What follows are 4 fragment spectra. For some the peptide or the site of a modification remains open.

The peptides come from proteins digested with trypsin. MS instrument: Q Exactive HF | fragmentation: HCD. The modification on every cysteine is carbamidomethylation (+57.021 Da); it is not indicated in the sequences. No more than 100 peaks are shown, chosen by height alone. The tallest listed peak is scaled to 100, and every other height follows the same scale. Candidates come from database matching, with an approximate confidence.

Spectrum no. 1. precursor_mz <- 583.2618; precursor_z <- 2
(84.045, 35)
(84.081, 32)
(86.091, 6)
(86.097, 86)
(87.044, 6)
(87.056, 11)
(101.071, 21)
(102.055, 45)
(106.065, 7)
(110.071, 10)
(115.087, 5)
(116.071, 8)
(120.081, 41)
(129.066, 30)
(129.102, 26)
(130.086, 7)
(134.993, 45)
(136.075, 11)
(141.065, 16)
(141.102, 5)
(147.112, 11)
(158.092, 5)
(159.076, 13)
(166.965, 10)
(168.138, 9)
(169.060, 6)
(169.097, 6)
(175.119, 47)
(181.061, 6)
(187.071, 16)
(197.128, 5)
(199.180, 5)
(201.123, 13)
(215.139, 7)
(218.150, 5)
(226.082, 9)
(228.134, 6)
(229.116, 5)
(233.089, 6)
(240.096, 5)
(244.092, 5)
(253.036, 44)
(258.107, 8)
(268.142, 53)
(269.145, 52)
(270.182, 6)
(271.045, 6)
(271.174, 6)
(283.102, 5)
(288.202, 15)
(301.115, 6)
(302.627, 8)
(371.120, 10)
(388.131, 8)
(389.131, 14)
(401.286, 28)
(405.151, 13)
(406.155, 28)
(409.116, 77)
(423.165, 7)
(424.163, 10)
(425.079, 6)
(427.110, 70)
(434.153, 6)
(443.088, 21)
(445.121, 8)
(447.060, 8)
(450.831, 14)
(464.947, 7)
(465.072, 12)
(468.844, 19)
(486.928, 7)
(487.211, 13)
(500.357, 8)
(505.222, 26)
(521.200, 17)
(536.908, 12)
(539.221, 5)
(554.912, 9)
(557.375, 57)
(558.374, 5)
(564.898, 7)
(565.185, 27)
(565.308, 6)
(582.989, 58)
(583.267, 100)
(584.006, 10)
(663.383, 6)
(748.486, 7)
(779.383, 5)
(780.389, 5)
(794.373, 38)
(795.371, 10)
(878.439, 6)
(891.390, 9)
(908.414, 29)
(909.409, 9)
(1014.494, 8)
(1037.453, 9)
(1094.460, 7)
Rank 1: AGEVQEPELR and a calcium ion in place of two protons (+37.947 Da), position not fixed by the fragments
Match confidence: 0.55
Could also be: anything else, probability 0.45
Fragment matches:
84.045	E-H2O immonium
86.097	L/I immonium
101.071	a2
102.055	E immonium
129.066	b2
158.092	y1-NH3
175.119	y1
240.096	b3-H2O
258.107	b3
271.174	y2-NH3
288.202	y2
539.221	y9-NH3^2
891.390	y7-NH3
908.414	y7
1037.453	y8

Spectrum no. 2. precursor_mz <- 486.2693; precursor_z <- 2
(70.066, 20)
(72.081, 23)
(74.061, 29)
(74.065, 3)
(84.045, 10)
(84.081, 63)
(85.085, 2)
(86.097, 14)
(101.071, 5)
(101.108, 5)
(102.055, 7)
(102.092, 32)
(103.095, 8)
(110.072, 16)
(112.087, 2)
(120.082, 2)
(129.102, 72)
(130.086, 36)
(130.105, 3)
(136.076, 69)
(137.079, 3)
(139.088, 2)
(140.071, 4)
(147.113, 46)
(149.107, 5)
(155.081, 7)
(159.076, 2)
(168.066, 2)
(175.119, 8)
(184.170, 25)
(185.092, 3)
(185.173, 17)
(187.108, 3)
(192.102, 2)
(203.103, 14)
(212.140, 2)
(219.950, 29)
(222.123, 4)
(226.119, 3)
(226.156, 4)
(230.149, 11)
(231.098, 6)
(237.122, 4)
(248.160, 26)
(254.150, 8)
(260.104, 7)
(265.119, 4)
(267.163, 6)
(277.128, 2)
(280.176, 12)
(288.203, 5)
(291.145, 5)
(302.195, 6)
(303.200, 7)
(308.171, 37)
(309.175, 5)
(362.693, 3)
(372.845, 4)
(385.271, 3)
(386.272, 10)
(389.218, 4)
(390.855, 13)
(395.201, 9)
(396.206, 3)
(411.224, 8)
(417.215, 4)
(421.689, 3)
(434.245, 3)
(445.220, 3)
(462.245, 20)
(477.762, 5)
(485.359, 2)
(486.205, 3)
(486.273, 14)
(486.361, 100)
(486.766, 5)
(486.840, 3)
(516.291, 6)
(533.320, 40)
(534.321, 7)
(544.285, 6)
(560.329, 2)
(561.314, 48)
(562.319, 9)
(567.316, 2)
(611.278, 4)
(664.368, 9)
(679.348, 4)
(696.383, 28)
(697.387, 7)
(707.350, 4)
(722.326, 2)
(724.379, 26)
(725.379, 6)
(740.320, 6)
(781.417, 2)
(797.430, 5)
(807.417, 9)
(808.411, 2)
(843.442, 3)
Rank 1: no peptide assigned

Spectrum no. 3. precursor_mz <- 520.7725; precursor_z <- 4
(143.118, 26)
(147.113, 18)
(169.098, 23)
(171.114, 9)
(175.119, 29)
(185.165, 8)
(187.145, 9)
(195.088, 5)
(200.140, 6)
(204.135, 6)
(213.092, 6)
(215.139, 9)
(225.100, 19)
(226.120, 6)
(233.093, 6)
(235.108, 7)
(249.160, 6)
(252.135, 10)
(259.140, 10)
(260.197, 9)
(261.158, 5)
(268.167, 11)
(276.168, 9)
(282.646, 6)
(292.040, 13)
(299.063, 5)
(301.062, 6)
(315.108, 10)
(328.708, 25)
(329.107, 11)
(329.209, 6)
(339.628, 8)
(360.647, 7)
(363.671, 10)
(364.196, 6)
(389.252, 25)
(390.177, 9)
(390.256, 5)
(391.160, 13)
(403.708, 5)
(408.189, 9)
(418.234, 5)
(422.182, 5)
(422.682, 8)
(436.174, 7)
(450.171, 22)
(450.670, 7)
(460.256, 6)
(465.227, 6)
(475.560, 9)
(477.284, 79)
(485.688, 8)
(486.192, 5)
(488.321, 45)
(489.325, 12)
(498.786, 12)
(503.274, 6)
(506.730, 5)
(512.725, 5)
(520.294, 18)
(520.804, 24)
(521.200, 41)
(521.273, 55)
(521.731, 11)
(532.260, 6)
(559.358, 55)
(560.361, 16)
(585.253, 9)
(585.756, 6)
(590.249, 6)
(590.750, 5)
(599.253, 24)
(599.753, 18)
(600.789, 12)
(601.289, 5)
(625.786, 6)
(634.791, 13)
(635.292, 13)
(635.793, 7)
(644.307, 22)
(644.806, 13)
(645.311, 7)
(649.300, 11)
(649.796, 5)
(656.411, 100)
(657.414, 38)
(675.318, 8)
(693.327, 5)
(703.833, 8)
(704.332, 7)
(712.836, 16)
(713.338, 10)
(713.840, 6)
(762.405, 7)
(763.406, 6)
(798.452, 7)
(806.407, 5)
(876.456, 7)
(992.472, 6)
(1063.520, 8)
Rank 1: HSHAGELEALGGVKPAVLTR, carrying a potassium ion in place of a proton (+37.956 Da) at an undetermined site
Match confidence: 0.90
Fragment matches:
143.118	int(LG-CO)
169.098	int(PA)
171.114	int(LG)
175.119	y1
187.145	int(LT-CO)
215.139	int(LT)
225.100	b2
259.140	y2-NH3
268.167	int(PAV)
276.168	y2
328.708	y6^2
329.107	b6^2
329.209	y6^2 iso1
389.252	y3
390.256	y3 iso1
450.171	b8^2
450.670	b8^2 iso1
475.560	b14^3
485.688	b9^2
486.192	b9^2 iso1
488.321	y4
489.325	y4 iso1
559.358	y5
560.361	y5 iso1
590.249	b12-H2O^2
590.750	b12-H2O^2 iso1
599.253	b12^2
599.753	b12^2 iso1
656.411	y6
657.414	y6 iso1
703.833	b14-H2O^2
704.332	b14-H2O^2 iso1
712.836	b14^2
713.338	b14^2 iso1
713.840	b14^2 iso2

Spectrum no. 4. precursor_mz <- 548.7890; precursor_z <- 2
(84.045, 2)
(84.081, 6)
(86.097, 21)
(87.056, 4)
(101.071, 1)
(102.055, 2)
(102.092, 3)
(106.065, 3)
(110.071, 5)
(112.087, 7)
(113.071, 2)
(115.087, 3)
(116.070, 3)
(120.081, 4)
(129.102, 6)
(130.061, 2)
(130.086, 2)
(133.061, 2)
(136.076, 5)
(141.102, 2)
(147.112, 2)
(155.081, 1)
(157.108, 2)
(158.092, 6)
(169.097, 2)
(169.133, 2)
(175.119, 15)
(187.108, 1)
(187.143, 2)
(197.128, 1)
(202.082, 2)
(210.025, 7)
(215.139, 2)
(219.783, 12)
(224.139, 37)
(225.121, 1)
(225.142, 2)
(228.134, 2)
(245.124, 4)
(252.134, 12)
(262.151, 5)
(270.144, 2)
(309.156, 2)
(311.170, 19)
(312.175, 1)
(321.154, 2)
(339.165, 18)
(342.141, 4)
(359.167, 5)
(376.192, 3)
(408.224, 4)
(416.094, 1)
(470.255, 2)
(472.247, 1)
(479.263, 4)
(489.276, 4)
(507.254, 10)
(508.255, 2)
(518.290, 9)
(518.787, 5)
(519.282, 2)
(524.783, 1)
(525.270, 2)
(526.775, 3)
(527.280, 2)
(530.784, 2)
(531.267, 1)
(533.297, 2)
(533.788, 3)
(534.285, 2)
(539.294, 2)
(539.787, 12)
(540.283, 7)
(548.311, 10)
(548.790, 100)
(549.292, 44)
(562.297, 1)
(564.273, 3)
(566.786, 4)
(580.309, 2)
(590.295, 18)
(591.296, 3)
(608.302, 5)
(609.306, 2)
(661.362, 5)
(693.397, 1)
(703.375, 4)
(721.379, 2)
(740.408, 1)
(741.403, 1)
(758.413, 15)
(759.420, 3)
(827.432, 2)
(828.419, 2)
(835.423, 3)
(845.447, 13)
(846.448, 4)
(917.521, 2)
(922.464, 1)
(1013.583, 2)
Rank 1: EQIKSLNSR, carrying a sodium ion in place of a proton (+21.982 Da) at an undetermined site
Match confidence: 0.90
Fragment matches:
84.045	Q-NH3 immonium
84.081	K-NH3 immonium
86.097	L/I immonium
87.056	N immonium
101.071	Q immonium
112.087	R-NH3 immonium
157.108	y1-H2O
158.092	y1-NH3
175.119	y1
245.124	y2-NH3
252.134	b4-H2O^2
262.151	y2
359.167	y3-NH3
376.192	y3
472.247	y4-NH3
489.276	y4
539.787	precursor-H2O^2
540.283	precursor-H2O^2 iso1
548.790	precursor^2
549.292	precursor^2 iso1
580.309	a5
590.295	b5-H2O
591.296	b5-H2O iso1
608.302	b5
609.306	b5 iso1
703.375	b6-H2O
721.379	b6
835.423	b7
922.464	b8